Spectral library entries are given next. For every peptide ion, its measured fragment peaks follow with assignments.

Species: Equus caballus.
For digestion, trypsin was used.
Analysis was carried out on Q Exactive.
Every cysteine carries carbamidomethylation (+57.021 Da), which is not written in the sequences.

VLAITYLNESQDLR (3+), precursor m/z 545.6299
136.076;61.2 imm. Y
143.118;10.3
147.113;10.5
156.077;10.1
157.134;21.1 int. LA-CO
158.092;9.6 y(1)-NH3
171.113;11.9
173.129;18.5
175.119;41.1 y(1)
183.149;13.6
185.129;15.1 int. LA
185.165;56.8 a(2)
189.128;9.1
200.139;8.8 int. LN-CO
201.123;22.9
211.144;18.7
213.160;42.1 b(2)
216.098;9.3 int. SQ
228.134;9.6 int. LN
237.123;22.6 int. TY-CO
243.117;20.8
249.159;8.8
265.118;15.8 int. TY
268.165;20.9 int. AIT-H2O
284.197;23.8 b(3)
286.177;8.9 int. AIT
288.203;100.0 y(2)
376.224;17.5
381.249;9.0
403.230;16.2 y(3)
431.228;10.3
434.224;16.3
530.297;9.4
531.289;16.1 y(4)
537.279;9.8
618.320;38.3 y(5)
747.365;13.6 y(6)
844.383;11.2 y(7)-NH3
861.408;26.1 y(7)
974.494;9.2 y(8)
Posterior probability: 99%